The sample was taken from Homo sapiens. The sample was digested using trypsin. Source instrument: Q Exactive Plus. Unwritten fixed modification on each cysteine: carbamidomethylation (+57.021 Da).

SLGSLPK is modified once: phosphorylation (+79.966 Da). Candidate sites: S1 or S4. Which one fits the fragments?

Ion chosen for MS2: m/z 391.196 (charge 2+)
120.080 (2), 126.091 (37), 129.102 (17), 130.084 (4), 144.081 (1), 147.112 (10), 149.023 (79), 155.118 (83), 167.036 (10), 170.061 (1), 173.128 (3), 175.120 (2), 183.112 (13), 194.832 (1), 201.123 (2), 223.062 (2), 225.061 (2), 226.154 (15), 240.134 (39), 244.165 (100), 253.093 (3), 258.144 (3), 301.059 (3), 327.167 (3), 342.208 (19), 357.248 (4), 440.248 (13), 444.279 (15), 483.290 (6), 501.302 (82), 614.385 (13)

Looking at y4 at 444.279, y5 at 501.302 and y6 at 614.385, the match is with S1, not with S4. The position is S1, as in S(+79.97)LGSLPK.

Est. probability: 99%
Ion assignments: 147.112 is y1 | 244.165 is y2 | 357.248 is y3 | 444.279 is y4 | 501.302 is y5 | 614.385 is y6 | 129.102 is y1-18 | 130.084 is y1-17 | 226.154 is y2-18 | 483.290 is y5-18 | 183.112 is b2-98 | 240.134 is b3-98 | 327.167 is b4-98 | 440.248 is b5-98 | 253.093 is a2 | 342.208 is prec-98(2+) | 173.128 is int. SL-28 | 201.123 is int. SL | 258.144 is int. LGS